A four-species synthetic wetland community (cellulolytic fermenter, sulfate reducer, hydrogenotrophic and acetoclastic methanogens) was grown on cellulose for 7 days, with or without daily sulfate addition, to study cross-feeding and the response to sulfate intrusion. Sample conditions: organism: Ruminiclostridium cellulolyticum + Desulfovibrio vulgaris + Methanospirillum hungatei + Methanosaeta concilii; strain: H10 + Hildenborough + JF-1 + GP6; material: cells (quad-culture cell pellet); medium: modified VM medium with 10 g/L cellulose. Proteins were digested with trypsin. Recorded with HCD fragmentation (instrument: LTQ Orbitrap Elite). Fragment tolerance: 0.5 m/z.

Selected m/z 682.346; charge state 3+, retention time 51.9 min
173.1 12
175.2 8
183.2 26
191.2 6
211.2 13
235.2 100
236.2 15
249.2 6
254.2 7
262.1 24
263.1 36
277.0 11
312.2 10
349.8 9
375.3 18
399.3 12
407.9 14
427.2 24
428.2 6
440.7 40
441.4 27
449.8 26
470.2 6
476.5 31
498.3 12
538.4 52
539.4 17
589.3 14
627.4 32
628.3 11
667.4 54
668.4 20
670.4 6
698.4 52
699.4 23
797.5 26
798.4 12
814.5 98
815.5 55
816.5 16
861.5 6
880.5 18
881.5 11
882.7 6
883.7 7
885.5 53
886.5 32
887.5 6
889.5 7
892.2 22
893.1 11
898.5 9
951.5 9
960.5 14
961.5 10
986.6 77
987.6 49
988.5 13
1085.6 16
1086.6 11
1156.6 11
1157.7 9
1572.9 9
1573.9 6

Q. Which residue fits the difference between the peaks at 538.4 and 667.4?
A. The difference is 129.0, which corresponds to glutamate (E), residue mass 129.0.

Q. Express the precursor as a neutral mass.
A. In daltons, 2044.016, from (m/z − 1.00728) × 3.

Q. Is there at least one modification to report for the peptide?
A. No, there is none to report.

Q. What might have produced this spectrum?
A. YVPITDAEAVTAFEYLSR (high, 99%)

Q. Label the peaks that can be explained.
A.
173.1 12 ?
175.2 8 y1
183.2 26 ?
191.2 6 ?
211.2 13 ?
235.2 100 a2
236.2 15 ?
249.2 6 ?
254.2 7 ?
262.1 24 y2
263.1 36 b2
277.0 11 ?
312.2 10 ?
349.8 9 ?
375.3 18 y3
399.3 12 ?
407.9 14 y6++
427.2 24 ?
428.2 6 ?
440.7 40 ?
441.4 27 ?
449.8 26 ?
470.2 6 ?
476.5 31 ?
498.3 12 ?
538.4 52 y4
539.4 17 y4 isotope
589.3 14 ?
627.4 32 ?
628.3 11 ?
667.4 54 y5
668.4 20 y5 isotope
670.4 6 ?
698.4 52 ?
699.4 23 ?
797.5 26 y6-NH3
798.4 12 y6-NH3 isotope
814.5 98 y6
815.5 55 y6 isotope
816.5 16 ?
861.5 6 a8
880.5 18 ?
881.5 11 ?
882.7 6 ?
883.7 7 ?
885.5 53 y7
886.5 32 y7 isotope
887.5 6 ?
889.5 7 b8
892.2 22 y16++
893.1 11 ?
898.5 9 ?
951.5 9 ?
960.5 14 b9
961.5 10 b9 isotope
986.6 77 y8
987.6 49 y8 isotope
988.5 13 ?
1085.6 16 y9
1086.6 11 y9 isotope
1156.6 11 y10
1157.7 9 y10 isotope
1572.9 9 y14
1573.9 6 y14 isotope